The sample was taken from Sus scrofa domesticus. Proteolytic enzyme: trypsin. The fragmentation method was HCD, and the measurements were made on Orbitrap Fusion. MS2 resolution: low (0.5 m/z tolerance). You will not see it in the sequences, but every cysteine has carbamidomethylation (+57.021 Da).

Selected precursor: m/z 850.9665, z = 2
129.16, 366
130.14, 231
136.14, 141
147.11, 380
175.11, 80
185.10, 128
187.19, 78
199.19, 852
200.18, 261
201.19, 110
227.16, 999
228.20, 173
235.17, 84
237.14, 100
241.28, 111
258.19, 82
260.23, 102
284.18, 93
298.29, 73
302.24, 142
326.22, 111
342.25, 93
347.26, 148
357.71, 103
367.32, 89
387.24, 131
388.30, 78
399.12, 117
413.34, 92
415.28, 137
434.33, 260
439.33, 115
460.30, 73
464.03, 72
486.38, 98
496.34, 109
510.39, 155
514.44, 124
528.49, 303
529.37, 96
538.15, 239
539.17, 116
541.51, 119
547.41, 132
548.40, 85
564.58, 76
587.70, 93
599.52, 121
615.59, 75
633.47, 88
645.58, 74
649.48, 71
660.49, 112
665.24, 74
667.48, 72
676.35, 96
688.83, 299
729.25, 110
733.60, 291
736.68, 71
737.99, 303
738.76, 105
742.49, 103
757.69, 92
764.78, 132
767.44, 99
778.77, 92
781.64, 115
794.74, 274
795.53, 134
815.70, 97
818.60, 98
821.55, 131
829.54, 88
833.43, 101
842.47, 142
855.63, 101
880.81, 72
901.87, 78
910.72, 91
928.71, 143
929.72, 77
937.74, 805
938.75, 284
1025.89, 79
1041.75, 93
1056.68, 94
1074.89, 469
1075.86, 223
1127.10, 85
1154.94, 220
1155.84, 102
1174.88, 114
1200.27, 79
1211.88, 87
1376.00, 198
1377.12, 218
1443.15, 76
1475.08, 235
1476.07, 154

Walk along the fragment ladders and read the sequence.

Precursor neutral mass is 1699.918 Da (m/z 850.9665, charge state 2+).

The y-ion series, read from the C-terminus, with a start of 19.018 (water plus a proton):
y1 147.11: +128.09 = K/Q
y2 260.23: +113.12 = L/I
y3 347.26: +87.03 = S
y4 434.33: +87.07 = S
y5 547.41: +113.08 = L/I
y6 676.35: +128.94 = E
y7 733.60: +57.25 = G
y8 880.81: +147.21 = F
y9 937.74: +56.93 = G
y10 1074.89: +137.15 = H
y? 1376.00: +301.11 = a gap consistent with D + W
y? 1475.08: +99.08 = V
From the final y ion to the whole peptide (MH+): 225.85 = a gap consistent with E + P, or L/I + L/I

b ions read from the N-terminal end; the starting point is a proton (1.007):
b2 227.16: +226.15 = a gap consistent with E + P, or L/I + L/I
b? 413.34: +186.18 = a gap consistent with W, or A + D, or E + G, or S + V
b? 528.49: +115.15 = D
b? 764.78: +236.29 = a gap consistent with H + V
b? 821.55: +56.77 = G
b? 1025.89: +204.34 = a gap consistent with F + G, or G + M(+15.99)
b? 1154.94: +129.05 = E

Joining the ladders at b 413.34 and y 1376.00: 87.41 = S
Joining the ladders at b 528.49 and y 1074.89: 98.55 = V

So far the sequence reads [gap 226.15]VSDVHGFGELSSL(K/Q), with masses in place of the unread parts. I and L are not distinguished.

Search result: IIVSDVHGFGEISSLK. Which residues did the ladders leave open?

II accounts for the 226.15 gap (calc. 226.168).
Its calculated mass is 1699.914 Da, and the precursor gives 1699.918.

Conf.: 0.99
Labelled peaks: 129.16 y1-18, 147.11 y1, 199.19 a2, 227.16 b2, 260.23 y2, 298.29 a3, 347.26 y3, 413.34 b4, 434.33 y4, 510.39 b5-18, 528.49 b5, 529.37 b5 13C, 538.15 y10^2, 547.41 y5, 587.70 y11^2, 599.52 a6, 676.35 y6, 733.60 y7, 736.68 a7, 737.99 y14^2, 764.78 b7, 794.74 y15^2, 821.55 b8, 880.81 y8, 937.74 y9, 938.75 y9 13C, 1025.89 b10, 1056.68 y10-18, 1074.89 y10, 1075.86 y10 13C, 1154.94 b11, 1155.84 b11 13C, 1376.00 y13, 1475.08 y14, 1476.07 y14 13C